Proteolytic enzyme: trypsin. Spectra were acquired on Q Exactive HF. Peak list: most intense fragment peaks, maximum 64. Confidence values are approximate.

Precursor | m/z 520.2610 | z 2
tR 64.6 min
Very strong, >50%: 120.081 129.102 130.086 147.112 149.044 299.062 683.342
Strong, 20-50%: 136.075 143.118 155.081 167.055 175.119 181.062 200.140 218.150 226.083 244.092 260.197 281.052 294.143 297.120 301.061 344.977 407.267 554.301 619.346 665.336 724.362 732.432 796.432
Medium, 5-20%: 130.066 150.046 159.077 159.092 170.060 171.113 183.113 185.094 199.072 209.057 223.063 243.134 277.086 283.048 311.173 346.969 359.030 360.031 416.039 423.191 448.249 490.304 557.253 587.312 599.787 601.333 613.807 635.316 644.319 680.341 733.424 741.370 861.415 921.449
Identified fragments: 120.081 -> imm(F), 129.102 -> y1-H2O, 130.086 -> y1-NH3, 147.112 -> y1, 226.083 -> b2-H2O, 244.092 -> b2, 260.197 -> y2, 407.267 -> y3, 490.304 -> y4-CH4SO, 554.301 -> y4, 619.346 -> y5-CH4SO, 665.336 -> y5-H2O, 683.342 -> y5, 732.432 -> y6-CH4SO, 796.432 -> y6
Top hit: ENIEM[Oxidation]FLK, almost certain, 99%
Mods: oxidation on M5 | Chemical formula: C46H74N10O15S | Mass error: +1.8 ppm | Matched intensity: 40% | Residues the ladder does not order: E1-N2